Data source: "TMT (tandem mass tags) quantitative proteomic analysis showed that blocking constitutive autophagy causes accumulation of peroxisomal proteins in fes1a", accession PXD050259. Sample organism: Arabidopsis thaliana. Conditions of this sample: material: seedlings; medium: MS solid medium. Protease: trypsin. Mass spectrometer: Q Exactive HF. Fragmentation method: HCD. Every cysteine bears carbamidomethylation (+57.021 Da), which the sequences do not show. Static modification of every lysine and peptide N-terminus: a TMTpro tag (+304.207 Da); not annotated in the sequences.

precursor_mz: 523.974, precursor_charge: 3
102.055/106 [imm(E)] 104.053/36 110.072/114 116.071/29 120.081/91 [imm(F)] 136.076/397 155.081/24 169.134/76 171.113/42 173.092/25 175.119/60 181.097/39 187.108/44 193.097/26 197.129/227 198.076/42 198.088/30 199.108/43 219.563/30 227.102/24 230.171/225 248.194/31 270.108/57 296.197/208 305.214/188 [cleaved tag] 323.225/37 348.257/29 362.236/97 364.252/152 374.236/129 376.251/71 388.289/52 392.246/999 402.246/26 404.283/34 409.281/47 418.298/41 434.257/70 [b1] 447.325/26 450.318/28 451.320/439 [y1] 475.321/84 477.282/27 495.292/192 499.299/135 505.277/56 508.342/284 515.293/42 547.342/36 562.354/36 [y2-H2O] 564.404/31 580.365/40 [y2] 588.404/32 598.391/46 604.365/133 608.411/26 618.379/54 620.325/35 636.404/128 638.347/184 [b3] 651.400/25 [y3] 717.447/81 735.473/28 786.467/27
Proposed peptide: EFGPLAAEK 99%
Chemical formula: C60[13C]14H118N12[15N]4O20; Share of listed intensity explained: 19%; Order not fixed by the main ion series: F2-G3, P4-A6